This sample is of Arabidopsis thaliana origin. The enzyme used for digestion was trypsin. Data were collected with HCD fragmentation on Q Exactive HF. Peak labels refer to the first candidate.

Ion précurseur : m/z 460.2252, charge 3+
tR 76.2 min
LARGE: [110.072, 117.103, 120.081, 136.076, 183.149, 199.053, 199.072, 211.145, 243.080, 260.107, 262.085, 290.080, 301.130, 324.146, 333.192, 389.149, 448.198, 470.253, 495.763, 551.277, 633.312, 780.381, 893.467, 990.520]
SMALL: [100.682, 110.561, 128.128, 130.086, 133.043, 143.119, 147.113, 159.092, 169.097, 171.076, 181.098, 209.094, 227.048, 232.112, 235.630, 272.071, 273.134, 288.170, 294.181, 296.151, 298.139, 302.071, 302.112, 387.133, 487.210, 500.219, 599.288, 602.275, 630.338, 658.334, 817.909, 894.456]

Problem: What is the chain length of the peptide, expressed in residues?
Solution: Length: 10 residues.

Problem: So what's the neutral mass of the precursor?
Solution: The expression (m/z − 1.00728) × 3 evaluates to 1377.654 Da.

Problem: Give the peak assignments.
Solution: 147.113 [y1], 333.192 [y2], 470.253 [y3], 235.630 [y3(2+)], 633.312 [y4], 780.381 [y5], 893.467 [y6], 990.520 [y7], 495.763 [y7(2+)], 260.107 [b2], 389.149 [b3], 599.288 [b5], 130.086 [y1-NH3], 551.277 [y8-H2O(2+)], 232.112 [a2], 183.149 [int(PL-CO)], 211.145 [int(PL)], 262.085 [int(C(+57.02)E-CO)], 272.071 [int(C(+57.02)E-H2O)], 273.134 [int(YH-CO)], 290.080 [int(C(+57.02)E)], 296.151 [int(HW-CO)], 301.130 [int(YH)], 324.146 [int(HW)], 387.133 [int(C(+57.02)EP)], 448.198 [int(FYH)], 487.210 [int(YHW)], 500.219 [int(C(+57.02)EPL)], 658.334 [int(PLFYH)], 110.072 [immonium H], 120.081 [immonium F], 133.043 [immonium C(cam)], 136.076 [immonium Y], 159.092 [immonium W]

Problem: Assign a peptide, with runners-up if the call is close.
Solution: VC(+57.02)EPLFYHWK, 0.99